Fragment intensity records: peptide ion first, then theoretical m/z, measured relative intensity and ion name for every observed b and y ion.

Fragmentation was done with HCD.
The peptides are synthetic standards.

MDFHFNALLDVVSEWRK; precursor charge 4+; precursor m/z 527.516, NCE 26
147.11:1 (y1); 247.07:6 (b2); 353.19:7 (y5(2+))
377.88:2 (y9(3+)); 396.66:3 (b6(2+)); 402.72:8 (y6(2+))
415.57:1 (y10(3+)); 432.18:3 (b7(2+)); 452.26:11 (y7(2+))
488.72:3 (b8(2+)); 489.29:7 (y3); 509.77:22 (y8(2+))
526.29:1 (y13(3+)); 531.20:3 (b4); 545.26:1 (b9(2+))
566.31:46 (y9(2+)); 571.97:16 (y14(3+)); 602.78:9 (b10(2+))
618.34:6 (y4); 621.00:26 (y15(3+)); 622.85:12 (y10(2+))
658.37:8 (y11(2+)); 659.34:100 (y16(3+)); 705.37:37 (y5)
715.39:6 (y12(2+)); 788.93:11 (y13(2+)); 792.31:3 (b6)
804.44:14 (y6); 857.46:2 (y14(2+)); 863.35:15 (b7)
903.50:3 (y7); 976.43:5 (b8); 1018.53:4 (y8)
1204.55:3 (b10)

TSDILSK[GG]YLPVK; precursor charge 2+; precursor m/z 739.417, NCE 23
147.11:13 (y1); 189.09:6 (b2); 246.18:2 (y2)
304.11:26 (b3); 343.23:100 (y3); 417.20:31 (b4)
456.32:25 (y4); 530.28:25 (b5); 531.32:4 (y8(2+))
587.86:10 (y9(2+)); 617.31:4 (b6); 619.38:22 (y5)
645.38:25 (y10(2+)); 688.89:7 (y11(2+)); 859.45:8 (b7)
861.52:16 (y6); 948.55:73 (y7); 1022.52:17 (b8)
1061.64:54 (y8); 1135.60:66 (b9); 1174.72:5 (y9)
1289.75:7 (y10); 1331.72:11 (b11)

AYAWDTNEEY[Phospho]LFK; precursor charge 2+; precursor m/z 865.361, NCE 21
147.11:12 (y1); 235.11:28 (b2); 294.18:13 (y2)
306.14:37 (b3); 407.27:12 (y3); 492.22:20 (b4)
607.25:17 (b5); 650.29:6 (y4); 708.30:5 (b6)
712.79:77 (y10(2+)); 748.31:100 (y11(2+)); 779.34:5 (y5)
822.34:5 (b7); 829.84:18 (y12(2+)); 1022.42:21 (y7)
1123.47:45 (y8); 1238.50:84 (y9); 1323.46:5 (b10)
1424.58:32 (y10); 1436.54:5 (b11); 1495.61:13 (y11)

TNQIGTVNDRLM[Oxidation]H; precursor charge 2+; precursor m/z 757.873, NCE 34
156.08:78 (y1); 216.10:62 (b2); 303.11:5 (y2)
344.16:100 (b3); 416.20:8 (y3); 457.24:6 (b4)
572.30:16 (y4); 586.30:5 (y10(2+)); 687.32:5 (y5)
801.37:24 (y6); 900.44:14 (y7); 1001.48:14 (y8)
1058.50:88 (y9); 1171.59:29 (y10)

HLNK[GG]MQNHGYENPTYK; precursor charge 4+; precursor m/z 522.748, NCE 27
147.11:15 (y1); 251.15:20 (b2); 254.64:68 (y4(2+))
304.17:9 (b4(2+)); 310.18:20 (y2); 311.66:3 (y5(2+))
365.19:5 (b3); 369.69:11 (b5(2+)); 392.19:3 (b9(3+))
411.22:19 (y3); 433.72:5 (b6(2+)); 446.54:7 (b10(3+))
486.23:3 (y8(2+)); 489.56:15 (b11(3+)); 490.74:3 (b7(2+))
494.55:4 (y12(3+)); 508.28:100 (y4); 527.57:17 (b12(3+))
554.76:9 (y9(2+)); 559.27:13 (b8(2+)); 575.27:5 (y13(3+))
587.78:12 (b9(2+)); 607.33:6 (b4); 611.78:14 (y10(2+))
613.28:4 (y14(3+)); 622.32:25 (y5); 669.31:31 (b10(2+))
675.81:36 (y11(2+)); 733.83:71 (b11(2+)); 741.33:29 (y12(2+))
751.36:15 (y6); 790.85:57 (b12(2+)); 862.40:3 (y13(2+))
914.43:6 (y7); 971.45:11 (y8)

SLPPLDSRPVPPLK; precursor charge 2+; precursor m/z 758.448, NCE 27
201.12:2 (b2); 454.30:4 (y4); 609.86:2 (y11(2+))
658.39:100 (y12(2+)); 893.56:2 (y8); 1062.59:3 (b10)
1218.72:5 (y11); 1315.77:3 (y12)

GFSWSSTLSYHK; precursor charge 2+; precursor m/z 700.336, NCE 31
147.11:6 (y1); 205.10:22 (b2); 284.17:23 (y2)
292.13:18 (b3); 447.24:10 (y3); 534.27:19 (y4)
554.77:7 (y9(2+)); 598.29:11 (y10(2+)); 647.35:11 (y5)
748.40:16 (y6); 835.43:39 (y7); 922.46:100 (y8)
1108.54:22 (y9); 1195.57:23 (y10); 1253.56:1 (b11)

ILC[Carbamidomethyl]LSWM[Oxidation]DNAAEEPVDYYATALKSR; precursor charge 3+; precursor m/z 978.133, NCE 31
175.12:8 (y1); 227.18:24 (b2); 262.15:15 (y2)
338.21:4 (y6(2+)); 387.21:65 (b3); 390.25:14 (y3)
455.26:5 (y8(2+)); 500.29:6 (b4); 503.33:15 (y4)
536.79:7 (y9(2+)); 574.37:16 (y5); 587.32:7 (b5)
594.31:4 (y10(2+)); 643.84:3 (y11(2+)); 675.41:30 (y6)
692.37:38 (y12(2+)); 746.45:46 (y7); 756.89:7 (y13(2+))
821.41:3 (y14(2+)); 856.93:6 (y15(2+)); 892.45:4 (y16(2+))
909.52:39 (y8); 920.44:3 (b7); 949.47:8 (y17(2+))
1006.98:8 (y18(2+)); 1035.46:3 (b8); 1072.58:43 (y9)
1080.50:7 (y19(2+)); 1149.51:2 (b9); 1173.54:7 (y20(2+))
1187.61:43 (y10); 1217.06:10 (y21(2+)); 1220.54:7 (b10)
1273.60:6 (y22(2+)); 1286.67:10 (y11); 1291.58:4 (b11)
1353.61:5 (y23(2+)); 1383.73:100 (y12); 1512.77:21 (y13)
1641.81:18 (y14); 1712.85:11 (y15); 1783.89:5 (y16)

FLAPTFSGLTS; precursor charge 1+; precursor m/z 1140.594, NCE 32
207.10:9 (y2); 261.16:35 (b2); 332.20:29 (b3)
464.24:6 (y5); 530.30:10 (b5); 611.30:17 (y6)
677.37:17 (b6); 764.40:8 (b7); 809.40:100 (y8)
821.42:15 (b8); 880.44:29 (y9); 934.50:13 (b9)
1035.55:5 (b10)

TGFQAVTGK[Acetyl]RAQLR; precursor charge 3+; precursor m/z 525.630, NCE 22
159.08:9 (b2); 306.14:12 (b3); 434.20:11 (b4)
435.77:8 (y7(2+)); 486.29:25 (y8(2+)); 505.24:6 (b5)
535.83:42 (y9(2+)); 571.34:100 (y10(2+)); 604.31:2 (b6)
635.37:97 (y11(2+)); 708.91:36 (y12(2+)); 737.42:23 (y13(2+))

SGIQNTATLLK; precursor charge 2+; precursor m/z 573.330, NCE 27
145.06:5 (b2); 147.11:22 (y1); 258.14:35 (b3)
260.20:18 (y2); 373.28:11 (y3); 386.20:15 (b4)
444.76:27 (y8(2+)); 474.33:18 (y4); 500.25:9 (b5)
501.30:23 (y9(2+)); 529.81:3 (y10(2+)); 545.37:21 (y5)
601.29:3 (b6); 646.41:28 (y6); 672.33:1 (b7)
760.46:93 (y7); 773.38:2 (b8); 886.46:3 (b9)
888.51:100 (y8); 999.55:3 (b10); 1001.60:4 (y9)